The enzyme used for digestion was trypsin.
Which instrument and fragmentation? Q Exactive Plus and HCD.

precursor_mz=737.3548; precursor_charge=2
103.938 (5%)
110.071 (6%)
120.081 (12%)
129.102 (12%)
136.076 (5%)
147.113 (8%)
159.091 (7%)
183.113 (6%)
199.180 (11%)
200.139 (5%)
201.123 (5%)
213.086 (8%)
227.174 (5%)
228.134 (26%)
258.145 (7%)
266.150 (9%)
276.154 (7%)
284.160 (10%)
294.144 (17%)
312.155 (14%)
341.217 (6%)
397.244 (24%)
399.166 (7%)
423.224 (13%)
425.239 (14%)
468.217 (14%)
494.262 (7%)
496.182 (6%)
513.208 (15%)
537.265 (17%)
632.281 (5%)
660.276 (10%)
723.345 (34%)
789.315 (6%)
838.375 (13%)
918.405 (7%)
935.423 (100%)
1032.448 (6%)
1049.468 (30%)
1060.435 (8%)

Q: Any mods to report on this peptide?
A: Yes. Modification list: cyclisation to pyroglutamate on the N-terminus.

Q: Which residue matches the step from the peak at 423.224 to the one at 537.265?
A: Here the gap is 114.041, a match for asparagine (N) with its residue mass of 114.043.

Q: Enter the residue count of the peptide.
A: Residues: 12.

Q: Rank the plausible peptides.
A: [Gln->pyro-Glu]-QSIINPDWNFEK, 0.99

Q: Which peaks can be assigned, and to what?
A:
120.08  imm(F)
129.10  y1-H2O
147.11  y1
159.09  imm(W)
183.11  int SI-H2O
199.18  int II-CO
200.14  int IN-CO
201.12  int SI
213.09  int PD
227.17  int II
228.13  int IN
258.15  y2-H2O
276.15  y2
284.16  a3
294.14  b3-H2O
312.16  b3
341.22  int IIN
397.24  a4
399.17  int PDW
423.22  y3
425.24  b4
468.22  y7^2+
513.21  int NPDW
537.27  y4
660.28  int PDWNF
723.35  y5
789.32  int PDWNFE
838.38  y6
918.41  y7-NH3
935.42  y7
1032.45  y8-NH3
1049.47  y8

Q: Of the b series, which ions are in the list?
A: b3 and b4.

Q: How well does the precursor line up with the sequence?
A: The theoretical value, m/z 737.3541, yields a relative error of +1.0 ppm.

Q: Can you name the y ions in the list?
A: y1, y2, y3, y4, y5, y6, y7 and y8.